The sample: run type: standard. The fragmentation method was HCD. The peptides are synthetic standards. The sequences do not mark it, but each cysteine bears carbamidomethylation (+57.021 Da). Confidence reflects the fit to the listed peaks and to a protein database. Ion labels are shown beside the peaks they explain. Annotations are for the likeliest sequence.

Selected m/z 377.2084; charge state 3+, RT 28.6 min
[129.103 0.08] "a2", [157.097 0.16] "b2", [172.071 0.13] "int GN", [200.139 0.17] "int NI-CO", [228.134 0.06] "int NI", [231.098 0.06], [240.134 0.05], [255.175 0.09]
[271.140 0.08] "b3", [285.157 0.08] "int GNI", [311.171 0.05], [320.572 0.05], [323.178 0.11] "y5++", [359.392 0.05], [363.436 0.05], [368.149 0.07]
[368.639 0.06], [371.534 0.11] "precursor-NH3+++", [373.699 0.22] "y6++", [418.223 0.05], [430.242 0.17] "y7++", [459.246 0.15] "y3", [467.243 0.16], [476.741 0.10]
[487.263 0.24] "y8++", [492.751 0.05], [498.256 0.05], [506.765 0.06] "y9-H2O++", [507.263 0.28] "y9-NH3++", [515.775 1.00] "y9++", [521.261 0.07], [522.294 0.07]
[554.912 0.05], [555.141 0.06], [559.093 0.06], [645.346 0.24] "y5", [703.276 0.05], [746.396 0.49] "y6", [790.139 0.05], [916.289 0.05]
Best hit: VGNITSVHFR - 0.99
Mods: none
Formula: C50H80N16O14
Matched intensity: 73%
Order not fixed by the main ion series: S6-V7, H8-R10